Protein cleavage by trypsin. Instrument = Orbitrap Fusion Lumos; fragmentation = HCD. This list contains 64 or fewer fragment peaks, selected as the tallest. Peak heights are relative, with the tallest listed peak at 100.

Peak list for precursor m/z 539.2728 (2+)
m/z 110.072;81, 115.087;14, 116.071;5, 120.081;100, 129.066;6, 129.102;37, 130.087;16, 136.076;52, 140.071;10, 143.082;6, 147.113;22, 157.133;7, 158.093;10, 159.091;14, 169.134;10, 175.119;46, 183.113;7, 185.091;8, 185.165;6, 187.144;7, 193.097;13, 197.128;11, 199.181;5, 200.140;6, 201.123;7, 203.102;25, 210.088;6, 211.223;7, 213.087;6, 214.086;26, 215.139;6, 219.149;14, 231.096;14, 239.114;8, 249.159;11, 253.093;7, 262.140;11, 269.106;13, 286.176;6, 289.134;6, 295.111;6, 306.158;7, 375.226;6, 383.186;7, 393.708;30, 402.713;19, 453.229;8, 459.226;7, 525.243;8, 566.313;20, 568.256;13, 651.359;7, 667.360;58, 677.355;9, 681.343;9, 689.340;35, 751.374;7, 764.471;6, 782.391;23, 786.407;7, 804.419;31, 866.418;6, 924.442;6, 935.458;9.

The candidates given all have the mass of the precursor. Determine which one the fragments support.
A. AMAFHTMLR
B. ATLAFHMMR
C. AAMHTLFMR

Chosen: C (AAMHTLFMR).

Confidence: 99%
Fragment annotation:
* 175.119 = y1
* 306.158 = y2
* 453.229 = y3
* 566.313 = y4
* 667.360 = y5
* 804.419 = y6
* 402.713 = y6^2
* 935.458 = y7
* 143.082 = b2
* 158.093 = y1-NH3
* 289.134 = y2-NH3
* 786.407 = y6-H2O
* 393.708 = y6-H2O^2
* 459.226 = y7-H2O^2
* 115.087 = a2
* 187.144 = int(TL-CO)
* 197.128 = int(TL-H2O)
* 215.139 = int(TL)
* 239.114 = int(HT)
* 269.106 = int(MH)
* 110.072 = Imm-H
* 120.081 = Imm-F